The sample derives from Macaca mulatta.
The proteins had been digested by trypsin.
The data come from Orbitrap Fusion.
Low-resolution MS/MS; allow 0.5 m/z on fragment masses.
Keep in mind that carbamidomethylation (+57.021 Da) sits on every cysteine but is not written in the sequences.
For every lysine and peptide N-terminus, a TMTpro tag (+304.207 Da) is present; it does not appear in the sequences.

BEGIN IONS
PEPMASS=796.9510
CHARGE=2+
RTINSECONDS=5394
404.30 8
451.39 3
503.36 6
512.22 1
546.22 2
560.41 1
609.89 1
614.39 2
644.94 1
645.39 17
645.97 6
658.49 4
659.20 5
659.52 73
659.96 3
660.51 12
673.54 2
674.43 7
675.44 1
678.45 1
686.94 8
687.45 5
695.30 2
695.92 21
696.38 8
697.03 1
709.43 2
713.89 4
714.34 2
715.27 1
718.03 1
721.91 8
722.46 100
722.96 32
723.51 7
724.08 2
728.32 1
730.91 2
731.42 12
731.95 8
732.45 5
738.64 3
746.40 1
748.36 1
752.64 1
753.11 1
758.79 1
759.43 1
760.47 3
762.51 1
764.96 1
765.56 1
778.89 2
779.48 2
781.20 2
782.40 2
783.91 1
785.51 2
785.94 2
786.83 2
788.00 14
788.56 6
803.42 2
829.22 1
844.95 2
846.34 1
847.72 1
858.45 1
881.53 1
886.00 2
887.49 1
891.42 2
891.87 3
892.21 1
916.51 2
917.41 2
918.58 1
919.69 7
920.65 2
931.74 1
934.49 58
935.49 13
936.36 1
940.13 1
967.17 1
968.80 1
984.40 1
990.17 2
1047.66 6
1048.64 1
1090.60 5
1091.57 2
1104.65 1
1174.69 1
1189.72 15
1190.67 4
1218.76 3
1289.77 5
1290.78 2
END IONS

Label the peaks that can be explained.
y7 674.43; y9 +PY 934.49; y11 +GV 1090.60; y12 +V 1189.72; b1 +V 404.30; b2 +V 503.36; b4 +GV 659.52; b6 +PY 919.69; b7 +Q 1047.66; b9 +GN 1218.76; b10 +A 1289.77; y9-H2O 916.51; b5-H2O 738.64; p-H2O++ 788.00; y7 M+1 675.44; b6 M+1 920.65; y9 M+1 935.49; b7 M+1 1048.64; y11 M+1 1091.57; y12 M+1 1190.67; b10 M+1 1290.78

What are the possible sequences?
VVGVPYQGNATAL (prob. 99%)

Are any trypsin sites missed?
No missed cleavages.

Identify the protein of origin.
Serpin family A member 5 (SERPINA5, A0A5F8AF89), residues 357 to 369; number of other genes with the same peptide: 2.

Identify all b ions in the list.
b1, b2, b4, b6, b7, b9 and b10.

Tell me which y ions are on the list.
y7, y9, y11 and y12.